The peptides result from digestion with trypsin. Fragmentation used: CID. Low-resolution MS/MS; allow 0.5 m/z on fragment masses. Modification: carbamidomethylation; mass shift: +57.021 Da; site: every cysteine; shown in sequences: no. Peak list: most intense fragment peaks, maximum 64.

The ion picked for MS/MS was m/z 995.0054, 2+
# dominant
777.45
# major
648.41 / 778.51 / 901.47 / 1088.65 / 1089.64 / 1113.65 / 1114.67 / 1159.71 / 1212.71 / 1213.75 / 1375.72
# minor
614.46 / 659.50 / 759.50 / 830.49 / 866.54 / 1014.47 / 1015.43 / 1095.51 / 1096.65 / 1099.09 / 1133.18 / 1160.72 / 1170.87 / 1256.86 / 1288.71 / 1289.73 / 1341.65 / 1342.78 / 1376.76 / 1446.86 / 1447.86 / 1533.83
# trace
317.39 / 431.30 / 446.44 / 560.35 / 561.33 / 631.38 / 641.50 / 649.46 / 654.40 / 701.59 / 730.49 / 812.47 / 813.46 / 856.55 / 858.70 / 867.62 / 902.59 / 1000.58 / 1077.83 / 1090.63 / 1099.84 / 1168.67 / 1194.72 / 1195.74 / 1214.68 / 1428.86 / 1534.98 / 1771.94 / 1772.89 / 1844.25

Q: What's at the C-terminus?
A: It is lysine (K).

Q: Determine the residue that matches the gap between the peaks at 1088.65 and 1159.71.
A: The observed gap, 71.06, agrees with the residue mass of alanine (A), 71.04.

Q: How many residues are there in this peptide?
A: Its length is 19 residues.

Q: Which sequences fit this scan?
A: LVNESASEALVVESDEVAK (99%)

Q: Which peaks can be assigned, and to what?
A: 317.39 y3; 446.44 y4; 561.33 y5; 614.46 b6; 631.38 y6-NH3; 648.41 y6; 649.46 y6+i; 701.59 b7; 759.50 y7-H2O; 777.45 y7; 778.51 y7+i; 812.47 b8-H2O; 830.49 b8; 901.47 b9; 902.59 b9+i; 1014.47 b10; 1015.43 b10+i; 1088.65 y10; 1089.64 y10+i; 1096.65 b11-NH3; 1113.65 b11; 1114.67 b11+i; 1159.71 y11; 1160.72 y11+i; 1194.72 b12-H2O; 1212.71 b12; 1288.71 y12; 1289.73 y12+i; 1341.65 b13; 1375.72 y13; 1376.76 y13+i; 1446.86 y14; 1447.86 y14+i; 1533.83 y15; 1534.98 y15+i; 1771.94 b17; 1772.89 b17+i

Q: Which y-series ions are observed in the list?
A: y3, y4, y5, y6, y7, y10, y11, y12, y13, y14 and y15.

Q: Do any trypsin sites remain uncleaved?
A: There are none.

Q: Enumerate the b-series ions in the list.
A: b6, b7, b8, b9, b10, b11, b12, b13 and b17.